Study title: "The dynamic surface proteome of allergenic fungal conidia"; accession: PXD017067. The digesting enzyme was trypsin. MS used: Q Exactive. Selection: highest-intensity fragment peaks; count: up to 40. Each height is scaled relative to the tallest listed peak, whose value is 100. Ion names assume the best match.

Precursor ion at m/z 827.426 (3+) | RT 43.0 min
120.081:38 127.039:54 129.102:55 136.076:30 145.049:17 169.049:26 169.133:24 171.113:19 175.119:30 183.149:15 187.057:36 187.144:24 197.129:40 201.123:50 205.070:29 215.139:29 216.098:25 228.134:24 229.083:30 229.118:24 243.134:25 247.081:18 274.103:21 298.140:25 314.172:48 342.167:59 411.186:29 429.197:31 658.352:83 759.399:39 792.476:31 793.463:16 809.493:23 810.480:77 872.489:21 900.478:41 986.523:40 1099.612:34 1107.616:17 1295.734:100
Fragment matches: 175.119 y1 +R | 658.352 y5 | 759.399 y6 +T | 872.489 y7 +L | 986.523 y8 +N | 1099.612 y9 +L | 1295.734 y11 +PV | 229.083 b2 +(+42.01)-AD | 342.167 b3 +L | 429.197 b4 +S | 411.186 b4-H2O | 314.172 a3 | 274.103 internal SGE
Suggested sequence: (+42.01)-ADLSQSGELNQPVLNLTPEEKR
Probability: 90%
Close rivals: none
PTMs: acetylation on the N-terminus; Calculated monoisotopic mass: 2479.2554 Da; Bond coverage: 10 of 21; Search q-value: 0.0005; Measured neutral mass: 2479.256 Da